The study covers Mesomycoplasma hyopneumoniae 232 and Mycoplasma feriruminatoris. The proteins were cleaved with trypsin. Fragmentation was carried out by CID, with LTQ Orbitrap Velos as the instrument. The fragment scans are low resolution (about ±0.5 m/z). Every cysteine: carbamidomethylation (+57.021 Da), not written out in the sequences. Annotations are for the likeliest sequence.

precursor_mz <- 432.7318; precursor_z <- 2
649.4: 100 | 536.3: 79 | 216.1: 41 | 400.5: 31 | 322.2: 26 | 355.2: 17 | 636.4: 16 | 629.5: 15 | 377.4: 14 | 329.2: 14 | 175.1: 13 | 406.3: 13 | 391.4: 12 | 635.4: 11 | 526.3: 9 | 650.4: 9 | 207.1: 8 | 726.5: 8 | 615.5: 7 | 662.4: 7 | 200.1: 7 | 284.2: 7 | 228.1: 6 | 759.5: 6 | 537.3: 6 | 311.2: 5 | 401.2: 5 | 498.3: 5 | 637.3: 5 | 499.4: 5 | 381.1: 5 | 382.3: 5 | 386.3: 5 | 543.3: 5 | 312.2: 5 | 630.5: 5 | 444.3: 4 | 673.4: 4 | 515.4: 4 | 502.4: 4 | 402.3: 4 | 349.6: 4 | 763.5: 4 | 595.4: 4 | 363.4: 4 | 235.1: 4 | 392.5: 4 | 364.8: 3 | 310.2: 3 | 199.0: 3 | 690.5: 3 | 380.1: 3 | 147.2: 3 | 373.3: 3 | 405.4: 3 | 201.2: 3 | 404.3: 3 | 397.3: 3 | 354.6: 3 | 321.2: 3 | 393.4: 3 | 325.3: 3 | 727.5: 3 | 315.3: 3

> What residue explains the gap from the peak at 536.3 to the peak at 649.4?
Measured gap 113.1 versus residue mass 113.1: a match to leucine or isoleucine (L/I).

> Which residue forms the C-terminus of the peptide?
Arginine, i.e. R.

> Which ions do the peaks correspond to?
* 175.1 = y1 +R
* 322.2 = y2 +F
* 536.3 = y4 +DV
* 649.4 = y5 +L
* 763.5 = y6 +N
* 216.1 = b2 +TN
* 329.2 = b3 +L
* 444.3 = b4 +D
* 543.3 = b5 +V
* 690.5 = b6 +F
* 199.0 = b2-NH3
* 311.2 = b3-H2O
* 526.3 = b5-NH3
* 537.3 = y4 13C
* 650.4 = y5 13C

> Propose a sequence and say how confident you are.
TNLDVFR - 99%

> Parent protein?
DNA methylase N-4/N-6 domain-containing protein (mhp400, Q600Q5, Mesomycoplasma hyopneumoniae), residues 359 to 365; the same sequence is also encoded elsewhere (other genes: 1).